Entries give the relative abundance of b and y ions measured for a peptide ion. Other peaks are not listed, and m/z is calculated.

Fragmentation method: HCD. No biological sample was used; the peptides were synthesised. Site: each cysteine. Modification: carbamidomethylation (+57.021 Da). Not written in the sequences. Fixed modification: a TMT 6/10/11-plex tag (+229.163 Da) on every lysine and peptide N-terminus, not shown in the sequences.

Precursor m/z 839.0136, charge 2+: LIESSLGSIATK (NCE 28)
343.254 / 999 = b1
376.276 / 579 = y1
456.338 / 559 = b2
477.323 / 380 = y2
548.361 / 569 = y3
585.381 / 599 = b3
661.445 / 170 = y4
672.413 / 290 = b4
748.477 / 230 = y5
759.445 / 400 = b5
805.498 / 649 = y6
872.529 / 330 = b6
918.582 / 240 = y7
929.551 / 250 = b7
1005.614 / 270 = y8
1016.583 / 380 = b8
1092.646 / 480 = y9
1129.667 / 220 = b9
1200.704 / 250 = b10
1221.689 / 509 = y10
1301.751 / 120 = b11
1334.773 / 490 = y11

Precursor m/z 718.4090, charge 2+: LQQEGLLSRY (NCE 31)
182.081 / 70 = y1
338.182 / 60 = y2
343.254 / 679 = b1
425.214 / 130 = y3
471.313 / 370 = b2
538.298 / 150 = y4
599.371 / 290 = b3
627.872 / 719 = b9^2
651.382 / 40 = y5
708.404 / 759 = y6
728.414 / 689 = b4
785.435 / 659 = b5
837.446 / 210 = y7
898.520 / 999 = b6
965.505 / 390 = y8
1011.604 / 500 = b7
1093.564 / 749 = y9
1098.636 / 230 = b8

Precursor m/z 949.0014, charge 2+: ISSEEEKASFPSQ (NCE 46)
147.076 / 450 = y1
234.108 / 779 = y2
331.161 / 390 = y3
343.254 / 999 = b1
430.286 / 579 = b2
478.230 / 50 = y4
517.318 / 280 = b3
631.356 / 340 = b7^2
646.361 / 500 = b4
666.874 / 220 = b8^2
710.390 / 100 = b9^2
775.404 / 500 = b5
904.446 / 400 = b6
1261.704 / 60 = b7

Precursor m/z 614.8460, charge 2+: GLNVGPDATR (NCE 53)
175.119 / 899 = y1
276.167 / 90 = y2
287.192 / 719 = b1
347.204 / 589 = y3
358.190 / 20 = y7^2
400.276 / 470 = b2
462.231 / 10 = y4
514.319 / 999 = b3
559.283 / 30 = y5
613.387 / 90 = b4
616.305 / 40 = y6
670.409 / 110 = b5
715.373 / 20 = y7
882.488 / 20 = b7

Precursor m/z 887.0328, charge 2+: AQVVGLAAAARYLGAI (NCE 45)
132.102 / 40 = y1
203.139 / 30 = y2
260.160 / 10 = y3
301.207 / 669 = b1
429.266 / 999 = b2
528.334 / 430 = b3
536.308 / 10 = y5
619.383 / 20 = b11^2
627.403 / 180 = b4
684.424 / 390 = b5
692.409 / 30 = y6
763.446 / 30 = y7
797.508 / 170 = b6
834.483 / 20 = y8
868.545 / 120 = b7
905.520 / 30 = y9
939.582 / 70 = b8
976.557 / 40 = y10
1010.620 / 30 = b9
1081.657 / 20 = b10
1089.641 / 10 = y11
1146.663 / 70 = y12
1245.731 / 60 = y13
1344.800 / 20 = y14
1472.858 / 10 = y15

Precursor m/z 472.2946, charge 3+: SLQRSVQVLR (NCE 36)
175.119 / 929 = y1
288.203 / 100 = y2
317.202 / 160 = b1
357.727 / 190 = b4^2
387.271 / 160 = y3
401.243 / 60 = b5^2
429.269 / 50 = y7^2
430.286 / 370 = b2
450.777 / 230 = b6^2
493.299 / 60 = y8^2
514.806 / 999 = b7^2
549.841 / 100 = y9^2
558.345 / 220 = b3
564.340 / 470 = b8^2
614.398 / 230 = y5
620.882 / 330 = b9^2
701.430 / 370 = y6
1028.605 / 60 = b7

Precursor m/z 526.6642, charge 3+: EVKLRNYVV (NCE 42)
118.086 / 160 = y1
217.155 / 120 = y2
359.213 / 440 = b1
408.273 / 999 = b3^2
458.281 / 140 = b2
464.815 / 639 = b4^2
542.866 / 100 = b5^2
560.856 / 180 = y7^2
610.390 / 160 = y8^2
681.419 / 120 = b7^2
763.446 / 140 = y6

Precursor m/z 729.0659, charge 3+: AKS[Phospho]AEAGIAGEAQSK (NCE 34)
301.207 / 120 = b1
329.736 / 170 = b2^2
376.276 / 819 = y1
413.235 / 70 = b3^2
463.308 / 999 = y2
513.275 / 390 = b5^2
548.794 / 260 = b6^2
577.305 / 340 = b7^2
591.366 / 569 = y3
633.847 / 400 = b8^2
662.403 / 719 = y4
669.365 / 210 = b9^2
697.876 / 340 = b10^2
762.397 / 140 = b11^2
791.446 / 190 = y5
797.916 / 50 = b12^2
848.468 / 819 = y6
919.505 / 689 = y7
1032.589 / 50 = y8
1089.610 / 180 = y9
1160.647 / 110 = y10